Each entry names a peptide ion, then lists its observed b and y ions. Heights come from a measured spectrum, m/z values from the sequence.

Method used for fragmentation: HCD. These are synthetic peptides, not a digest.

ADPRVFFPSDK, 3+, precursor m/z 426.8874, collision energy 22
pico 147.113 intens. 100 (y1); pico 187.071 intens. 1400 (b2); pico 223.616 intens. 500 (y4^2+); pico 297.150 intens. 100 (y5^2+); pico 343.685 intens. 200 (b6^2+); pico 349.172 intens. 200 (y3)
pico 417.219 intens. 300 (b7^2+); pico 446.225 intens. 1700 (y4); pico 539.294 intens. 100 (b5); pico 546.795 intens. 10000 (y9^2+); pico 593.293 intens. 300 (y5); pico 604.309 intens. 300 (y10^2+)
pico 686.362 intens. 400 (b6); pico 833.430 intens. 100 (b7)

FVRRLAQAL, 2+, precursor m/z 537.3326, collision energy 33
pico 132.102 intens. 10000 (y1); pico 203.139 intens. 8062 (y2); pico 247.144 intens. 1642 (b2); pico 280.177 intens. 2837 (b4^2+); pico 331.198 intens. 1791 (y3); pico 372.237 intens. 7017 (b6^2+)
pico 403.245 intens. 1343 (b3); pico 414.264 intens. 1940 (y7^2+); pico 436.267 intens. 4478 (b7^2+); pico 471.785 intens. 5972 (b8^2+); pico 671.420 intens. 3730 (y6); pico 743.468 intens. 1940 (b6)
pico 827.521 intens. 2388 (y7)

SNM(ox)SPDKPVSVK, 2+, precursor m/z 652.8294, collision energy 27
pico 147.113 intens. 6201 (y1); pico 202.082 intens. 3201 (b2); pico 246.181 intens. 2400 (y2); pico 333.213 intens. 3899 (y3); pico 349.118 intens. 3999 (b3); pico 432.282 intens. 300 (y4)
pico 435.258 intens. 900 (y8^2+); pico 436.150 intens. 3999 (b4); pico 478.774 intens. 900 (y9^2+); pico 486.726 intens. 200 (b9^2+); pico 529.334 intens. 6099 (y5); pico 530.242 intens. 600 (b10^2+)
pico 533.202 intens. 200 (b5); pico 552.292 intens. 8101 (y10^2+); pico 579.777 intens. 200 (b11^2+); pico 609.313 intens. 2800 (y11^2+); pico 648.229 intens. 2500 (b6); pico 657.429 intens. 5000 (y6)
pico 772.456 intens. 500 (y7); pico 776.324 intens. 1000 (b7); pico 869.509 intens. 10000 (y8); pico 873.377 intens. 200 (b8); pico 956.541 intens. 5400 (y9); pico 972.445 intens. 1600 (b9)
pico 1059.478 intens. 1801 (b10); pico 1103.577 intens. 900 (y10); pico 1158.546 intens. 2800 (b11)

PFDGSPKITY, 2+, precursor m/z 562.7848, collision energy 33
pico 182.081 intens. 10000 (y1); pico 245.128 intens. 2900 (b2); pico 283.129 intens. 5098 (y2); pico 360.155 intens. 2900 (b3); pico 365.182 intens. 300 (b7^2+); pico 417.177 intens. 500 (b4)
pico 421.724 intens. 700 (b8^2+); pico 504.209 intens. 3101 (b5); pico 601.262 intens. 800 (b6); pico 621.361 intens. 4399 (y5); pico 708.393 intens. 400 (y6); pico 729.357 intens. 2500 (b7)
pico 765.414 intens. 1400 (y7); pico 842.441 intens. 1000 (b8); pico 880.441 intens. 3899 (y8); pico 1027.510 intens. 2900 (y9)

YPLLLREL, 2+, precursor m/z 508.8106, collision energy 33
pico 132.102 intens. 100 (y1); pico 261.123 intens. 1700 (b2); pico 374.207 intens. 500 (b3); pico 417.246 intens. 900 (y3); pico 427.279 intens. 6201 (y7^2+); pico 487.292 intens. 200 (b4)
pico 530.330 intens. 4099 (y4); pico 643.414 intens. 10000 (y5); pico 756.498 intens. 9800 (y6); pico 853.551 intens. 4099 (y7)

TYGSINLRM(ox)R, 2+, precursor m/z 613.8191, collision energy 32
pico 175.119 intens. 10000 (y1); pico 265.118 intens. 8228 (b2); pico 322.140 intens. 3225 (b3); pico 409.172 intens. 2258 (b4); pico 453.253 intens. 645 (y7^2+); pico 481.764 intens. 2097 (y8^2+)
pico 522.256 intens. 806 (b5); pico 563.295 intens. 2419 (y9^2+); pico 705.382 intens. 968 (y5); pico 749.383 intens. 968 (b7); pico 905.499 intens. 4033 (y7); pico 962.520 intens. 2097 (y8)
pico 1052.519 intens. 806 (b9)

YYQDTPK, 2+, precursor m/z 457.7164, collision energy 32
pico 147.113 intens. 1200 (y1); pico 244.166 intens. 7598 (y2); pico 327.134 intens. 1700 (b2); pico 345.213 intens. 2600 (y3); pico 376.185 intens. 500 (y6^2+); pico 460.240 intens. 2100 (y4)
pico 588.299 intens. 9399 (y5); pico 751.362 intens. 10000 (y6)

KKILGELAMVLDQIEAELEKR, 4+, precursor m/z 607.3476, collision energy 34
pico 129.102 intens. 2800 (b2^2+); pico 175.119 intens. 2900 (y1); pico 242.186 intens. 200 (b4^2+); pico 257.197 intens. 500 (b2); pico 273.174 intens. 100 (y4^2+); pico 303.214 intens. 2400 (y2)
pico 335.218 intens. 400 (b6^2+); pico 370.281 intens. 800 (b3); pico 373.214 intens. 400 (y6^2+); pico 391.760 intens. 900 (b7^2+); pico 427.279 intens. 1500 (b8^2+); pico 432.257 intens. 1200 (y3)
pico 437.735 intens. 700 (y7^2+); pico 448.577 intens. 300 (y11^3+); pico 483.365 intens. 800 (b4); pico 492.799 intens. 900 (b9^2+); pico 494.277 intens. 1600 (y8^2+); pico 540.387 intens. 400 (b5)
pico 542.333 intens. 1000 (b10^2+); pico 545.341 intens. 2200 (y4); pico 558.306 intens. 2500 (y9^2+); pico 615.820 intens. 6602 (y10^2+); pico 656.389 intens. 600 (b12^2+); pico 669.429 intens. 3701 (b6)
pico 672.362 intens. 10000 (y11^2+); pico 674.383 intens. 3000 (y5); pico 720.418 intens. 500 (b13^2+); pico 721.896 intens. 5498 (y12^2+); pico 745.420 intens. 5000 (y6); pico 782.513 intens. 1600 (b7)
pico 787.416 intens. 3701 (y13^2+); pico 822.935 intens. 1899 (y14^2+); pico 853.551 intens. 2700 (b8); pico 874.463 intens. 7202 (y7); pico 879.477 intens. 300 (y15^2+); pico 984.591 intens. 2000 (b9)
pico 987.547 intens. 2900 (y8); pico 1083.659 intens. 600 (b10); pico 1115.605 intens. 1000 (y9); pico 1230.632 intens. 1200 (y10); pico 1343.717 intens. 300 (y11)

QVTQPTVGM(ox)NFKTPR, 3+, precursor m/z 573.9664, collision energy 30
pico 228.134 intens. 1000 (b2); pico 272.172 intens. 900 (y2); pico 329.182 intens. 800 (b3); pico 373.219 intens. 600 (y3); pico 483.745 intens. 800 (y8^2+); pico 533.279 intens. 800 (y9^2+)
pico 583.803 intens. 600 (y10^2+); pico 632.329 intens. 10000 (y11^2+); pico 648.383 intens. 300 (y5); pico 696.359 intens. 200 (y12^2+); pico 724.864 intens. 600 (b13^2+); pico 746.882 intens. 2000 (y13^2+)
pico 762.426 intens. 300 (y6); pico 966.483 intens. 700 (y8); pico 1065.551 intens. 200 (y9); pico 1263.651 intens. 600 (y11)

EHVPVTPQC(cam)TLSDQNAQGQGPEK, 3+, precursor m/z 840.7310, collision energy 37
pico 147.113 intens. 800 (y1); pico 267.109 intens. 7100 (b2); pico 276.155 intens. 200 (y2); pico 366.177 intens. 10000 (b3); pico 373.208 intens. 1700 (y3); pico 430.230 intens. 4299 (y4)
pico 444.732 intens. 400 (b8^2+); pico 463.230 intens. 200 (b4); pico 524.748 intens. 200 (b9^2+); pico 558.288 intens. 500 (y5); pico 562.298 intens. 800 (b5); pico 615.310 intens. 3899 (y6)
pico 663.346 intens. 2400 (b6); pico 743.368 intens. 1100 (y7); pico 814.405 intens. 1801 (y8); pico 888.457 intens. 400 (b8); pico 928.448 intens. 1500 (y9); pico 1056.507 intens. 600 (y10)
pico 1149.536 intens. 200 (b10); pico 1171.534 intens. 600 (y11); pico 1258.566 intens. 1200 (y12); pico 1371.650 intens. 300 (y13); pico 1472.698 intens. 200 (y14)

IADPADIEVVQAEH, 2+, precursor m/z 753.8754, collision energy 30
pico 156.077 intens. 3501 (y1); pico 185.128 intens. 4099 (b2); pico 285.119 intens. 1200 (y2); pico 300.155 intens. 3601 (b3); pico 356.156 intens. 2300 (y3); pico 397.208 intens. 1801 (b4)
pico 468.245 intens. 1000 (b5); pico 484.215 intens. 3101 (y4); pico 583.272 intens. 6001 (b6); pico 604.301 intens. 10000 (y11^2+); pico 661.815 intens. 1700 (y12^2+); pico 682.352 intens. 2900 (y6)
pico 696.356 intens. 1000 (b7); pico 811.394 intens. 6099 (y7); pico 825.399 intens. 600 (b8); pico 924.467 intens. 3799 (b9); pico 1039.505 intens. 3799 (y9); pico 1110.543 intens. 1899 (y10)
pico 1207.595 intens. 3799 (y11); pico 1322.622 intens. 1200 (y12); pico 1393.659 intens. 500 (y13)

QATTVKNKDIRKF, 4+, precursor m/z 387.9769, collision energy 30
pico 166.086 intens. 1200 (y1); pico 200.103 intens. 200 (b2); pico 282.187 intens. 10000 (y4^2+); pico 294.181 intens. 300 (y2); pico 339.700 intens. 400 (y5^2+); pico 350.214 intens. 300 (y8^3+)
pico 383.236 intens. 500 (y9^3+); pico 403.748 intens. 600 (y6^2+); pico 416.919 intens. 1300 (y10^3+); pico 419.242 intens. 300 (b11^3+); pico 450.282 intens. 1100 (y3); pico 450.602 intens. 1500 (y11^3+)
pico 460.769 intens. 1400 (y7^2+); pico 461.940 intens. 600 (b12^3+); pico 474.281 intens. 400 (y12^3+); pico 524.817 intens. 3501 (y8^2+); pico 563.366 intens. 2000 (y4); pico 574.351 intens. 1801 (y9^2+)
pico 624.875 intens. 2000 (y10^2+); pico 675.399 intens. 300 (y11^2+); pico 678.393 intens. 1700 (y5); pico 743.405 intens. 200 (b7); pico 806.488 intens. 400 (y6); pico 920.531 intens. 800 (y7)

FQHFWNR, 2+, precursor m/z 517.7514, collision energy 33
pico 175.119 intens. 6001 (y1); pico 276.134 intens. 800 (b2); pico 289.162 intens. 1000 (y2); pico 380.188 intens. 6099 (y5^2+); pico 413.193 intens. 1899 (b3); pico 475.241 intens. 3799 (y3)
pico 622.310 intens. 8398 (y4); pico 759.369 intens. 10000 (y5); pico 887.427 intens. 600 (y6)

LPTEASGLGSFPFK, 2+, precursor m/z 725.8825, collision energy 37
pico 147.113 intens. 4199 (y1); pico 211.144 intens. 2900 (b2); pico 294.181 intens. 2800 (y2); pico 312.192 intens. 1000 (b3); pico 391.234 intens. 10000 (y3); pico 441.234 intens. 1100 (b4)
pico 538.302 intens. 2100 (y4); pico 682.356 intens. 2600 (y6); pico 795.440 intens. 900 (y7); pico 852.461 intens. 2400 (y8); pico 939.493 intens. 2800 (y9); pico 1010.531 intens. 3501 (y10)
pico 1139.573 intens. 1899 (y11); pico 1240.621 intens. 3701 (y12)